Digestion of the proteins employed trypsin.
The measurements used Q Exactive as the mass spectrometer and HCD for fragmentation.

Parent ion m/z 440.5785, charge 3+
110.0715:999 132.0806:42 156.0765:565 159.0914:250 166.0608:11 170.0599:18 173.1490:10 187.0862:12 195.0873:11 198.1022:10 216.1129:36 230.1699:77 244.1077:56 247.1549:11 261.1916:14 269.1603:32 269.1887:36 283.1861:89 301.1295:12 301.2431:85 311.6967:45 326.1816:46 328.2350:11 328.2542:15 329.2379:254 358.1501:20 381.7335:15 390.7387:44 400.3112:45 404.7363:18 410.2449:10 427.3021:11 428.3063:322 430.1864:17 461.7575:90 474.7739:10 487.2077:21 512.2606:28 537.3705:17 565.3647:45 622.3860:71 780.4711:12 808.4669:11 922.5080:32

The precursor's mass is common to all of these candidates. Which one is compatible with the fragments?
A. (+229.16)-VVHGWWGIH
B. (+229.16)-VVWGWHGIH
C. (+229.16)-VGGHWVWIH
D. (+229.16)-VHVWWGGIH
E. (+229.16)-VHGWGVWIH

Best fit: A
Number of matched b and y ions: 12 for A, 5 for B, 3 for C, 6 for D and 3 for E.

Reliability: secure
Marked peaks:
110.07  H immonium
156.08  y1
159.09  W immonium
195.09  int. HG
216.11  int. GW-CO
230.17  tag ion
244.11  int. GW
269.16  y2
283.19  b3++
301.24  a1
311.70  b4++
326.18  y3
329.24  b1
400.31  a2
404.74  b5++
428.31  b2
430.19  int. GWW
487.21  int. GWWG
512.26  y4
537.37  a3
565.36  b3
622.39  b4
780.47  a5
808.47  b5